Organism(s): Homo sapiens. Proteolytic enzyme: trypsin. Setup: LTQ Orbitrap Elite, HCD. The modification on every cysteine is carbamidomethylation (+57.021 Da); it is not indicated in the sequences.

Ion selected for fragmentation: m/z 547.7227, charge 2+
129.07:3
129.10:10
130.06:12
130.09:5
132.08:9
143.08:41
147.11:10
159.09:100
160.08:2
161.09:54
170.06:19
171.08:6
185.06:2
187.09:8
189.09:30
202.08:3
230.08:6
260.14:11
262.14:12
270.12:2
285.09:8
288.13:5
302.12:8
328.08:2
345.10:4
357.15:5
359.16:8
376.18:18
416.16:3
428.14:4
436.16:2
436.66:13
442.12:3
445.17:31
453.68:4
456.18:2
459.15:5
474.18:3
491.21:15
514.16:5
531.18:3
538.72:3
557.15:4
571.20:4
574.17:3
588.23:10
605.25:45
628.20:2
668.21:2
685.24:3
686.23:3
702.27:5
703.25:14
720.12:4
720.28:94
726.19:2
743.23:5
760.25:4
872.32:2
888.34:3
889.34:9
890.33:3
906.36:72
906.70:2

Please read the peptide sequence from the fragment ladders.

Precursor record: m/z 547.7227 | charge 2+ | neutral mass 1093.431 Da.

y ions in order from the C-terminus, measured from water plus a proton (19.018):
y1 147.11: +128.09 = K
y2 262.14: +115.03 = D
y3 376.18: +114.04 = N
y4 491.21: +115.03 = D
y5 605.25: +114.04 = N
y6 720.28: +115.03 = D
y7 906.36: +186.08 = W
Final y -> MH+: 188.08 = a gap that could be G + M, or S + T

So far the sequence reads [gap 188.08]WDNDNDK, with masses in place of the unread parts.

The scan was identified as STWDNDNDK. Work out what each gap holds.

Gap 188.08 -> ST (188.080)
Whole peptide: calculated 1093.431 Da, measured 1093.431.

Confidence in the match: almost certain
Annotated peaks: y1-18 = 129.10; y1-17 = 130.09; y1 = 147.11; immonium W = 159.09; a2 = 161.09; b2-18 = 171.08; b2 = 189.09; internal DN = 230.08; internal TW-28 = 260.14; y2 = 262.14; internal TW-18 = 270.12; internal TW = 288.13; internal WD = 302.12; internal DND = 345.10; b3-18 = 357.15; y3-17 = 359.16; y3 = 376.18; internal WDN = 416.16; y7-17^2 = 445.17; y7^2 = 453.68; internal DNDN = 459.15; y4-17 = 474.18; y4 = 491.21; internal WDND = 531.18; parent-18^2 = 538.72; y5-17 = 588.23; y5 = 605.25; y6-18 = 702.27; y6-17 = 703.25; y6 = 720.28; y7-18 = 888.34; y7-17 = 889.34; y7 = 906.36